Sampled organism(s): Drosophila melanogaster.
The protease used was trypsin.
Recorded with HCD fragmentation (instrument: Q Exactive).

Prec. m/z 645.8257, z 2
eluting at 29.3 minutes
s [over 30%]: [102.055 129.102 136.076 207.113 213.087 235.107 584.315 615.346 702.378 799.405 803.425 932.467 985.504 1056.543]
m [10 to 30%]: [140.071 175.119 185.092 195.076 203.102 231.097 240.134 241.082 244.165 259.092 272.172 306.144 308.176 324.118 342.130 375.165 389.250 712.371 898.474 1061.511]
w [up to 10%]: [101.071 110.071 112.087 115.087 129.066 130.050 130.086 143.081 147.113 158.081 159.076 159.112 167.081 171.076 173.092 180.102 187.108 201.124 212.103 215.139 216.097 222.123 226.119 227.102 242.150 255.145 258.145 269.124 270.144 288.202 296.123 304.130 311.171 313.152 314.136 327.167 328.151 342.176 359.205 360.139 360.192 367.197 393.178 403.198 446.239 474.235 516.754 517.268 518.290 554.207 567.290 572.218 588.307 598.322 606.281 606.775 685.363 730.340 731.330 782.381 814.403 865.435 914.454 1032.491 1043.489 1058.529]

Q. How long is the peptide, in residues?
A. Length: 12 residues.

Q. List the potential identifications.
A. AYASVSQPQSPR [confident, 99%]

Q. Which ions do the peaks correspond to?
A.
101.071 → immonium Q
112.087 → immonium R-17
136.076 → immonium Y
159.076 → internal-AS
159.112 → internal-SV-28
167.081 → internal-SP-18
175.119 → y1
185.092 → internal-SP
187.108 → internal-SV
207.113 → a2
216.097 → internal-SQ
226.119 → internal-QP
235.107 → b2
240.134 → internal-ASV-18
255.145 → y2-17
258.145 → internal-ASV
272.172 → y2
306.144 → b3
313.152 → internal-SQP
342.176 → y3-17
359.205 → y3
375.165 → b4-18
393.178 → b4
474.235 → b5-18
567.290 → y5-17
584.315 → y5
712.371 → y6
782.381 → y7-17
799.405 → y7
898.474 → y8
985.504 → y9
1056.543 → y10